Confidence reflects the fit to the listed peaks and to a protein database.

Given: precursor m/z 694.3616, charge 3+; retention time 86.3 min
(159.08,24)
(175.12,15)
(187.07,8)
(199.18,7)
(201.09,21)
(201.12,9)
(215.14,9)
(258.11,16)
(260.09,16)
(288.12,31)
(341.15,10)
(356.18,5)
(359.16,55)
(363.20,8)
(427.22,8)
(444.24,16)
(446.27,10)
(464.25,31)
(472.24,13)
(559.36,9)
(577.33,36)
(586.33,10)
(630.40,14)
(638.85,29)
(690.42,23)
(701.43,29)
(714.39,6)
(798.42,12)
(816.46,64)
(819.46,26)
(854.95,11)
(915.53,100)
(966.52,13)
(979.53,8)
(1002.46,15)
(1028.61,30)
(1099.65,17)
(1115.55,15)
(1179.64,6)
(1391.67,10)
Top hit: SGDLLMRDNLFEIITTSR [secure]
Modified residues: none
Chemical formula: C89H149N25O30S
Calculated monoisotopic mass: 2080.0623 Da
Precursor error: +0.3 ppm
Share of listed intensity explained: 29%
Bonds covered: 11 of 17
Protein's organism: Mus musculus
Order not fixed by the main ion series: S1-D3, M6-N9, T16-S17
What each peak is:
175.12: y1
260.09: b3
363.20: y3
464.25: y4
577.33: y5
690.42: y6
798.42: y13^2
819.46: y7
854.95: y14^2
966.52: y8
1002.46: b9
1115.55: b10
1391.67: b12
Likely interfering peptide: TGEAIVDAALSALR, 2+, precursor 693.88. Ions: b2 159.08, b3 288.12, b4 359.16, y4 446.27, b5 472.24, y5 559.36, y7 701.43, y8 816.46, y9 915.53, y10 1028.61, y11 1099.65

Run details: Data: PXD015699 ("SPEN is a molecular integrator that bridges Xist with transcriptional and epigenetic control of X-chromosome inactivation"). Species of origin: Mus musculus. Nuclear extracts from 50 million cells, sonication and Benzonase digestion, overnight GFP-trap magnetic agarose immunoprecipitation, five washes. Sample conditions: material: nuclear extract; extract: GFP-trap immunoprecipitate. Proteolytic enzyme: trypsin. The peptide ions were fragmented by HCD; the mass spectrometer was Q Exactive HF-X.